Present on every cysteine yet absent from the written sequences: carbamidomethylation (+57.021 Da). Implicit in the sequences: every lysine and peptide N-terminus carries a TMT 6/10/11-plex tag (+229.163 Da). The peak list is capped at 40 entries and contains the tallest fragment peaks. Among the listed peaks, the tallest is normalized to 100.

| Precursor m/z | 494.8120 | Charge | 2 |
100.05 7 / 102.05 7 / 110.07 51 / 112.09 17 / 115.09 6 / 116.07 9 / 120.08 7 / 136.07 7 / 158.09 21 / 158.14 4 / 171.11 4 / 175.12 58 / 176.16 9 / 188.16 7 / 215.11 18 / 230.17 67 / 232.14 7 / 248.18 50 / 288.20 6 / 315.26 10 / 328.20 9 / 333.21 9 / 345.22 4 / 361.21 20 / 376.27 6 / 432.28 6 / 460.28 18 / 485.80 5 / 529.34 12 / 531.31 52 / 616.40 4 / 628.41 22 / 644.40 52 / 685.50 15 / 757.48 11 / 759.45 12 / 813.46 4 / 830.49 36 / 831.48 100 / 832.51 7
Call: MVALLGR
Conf.: almost certain, 99%
Error: -0.8 ppm
Matched intensity: 53%
Bonds covered: 6 of 6
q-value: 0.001
Species: Nematostella vectensis
What each peak is: immonium R-17 112.09; y1-17 158.09; int(VA) 171.11; y1 175.12; y2-17 215.11; intact tag 230.17; y2 232.14; y3-17 328.20; a1 333.21; y3 345.22; b1 361.21; a2 432.28; b2 460.28; precursor-18^2 485.80; y5 529.34; b3 531.31; a4 616.40; y6 628.41; b4 644.40; b5 757.48

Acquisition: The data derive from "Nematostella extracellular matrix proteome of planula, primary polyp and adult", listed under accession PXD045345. Taxonomy: Nematostella vectensis. The protein sample was treated with trypsin for digestion. The mass spectrometer was Q Exactive.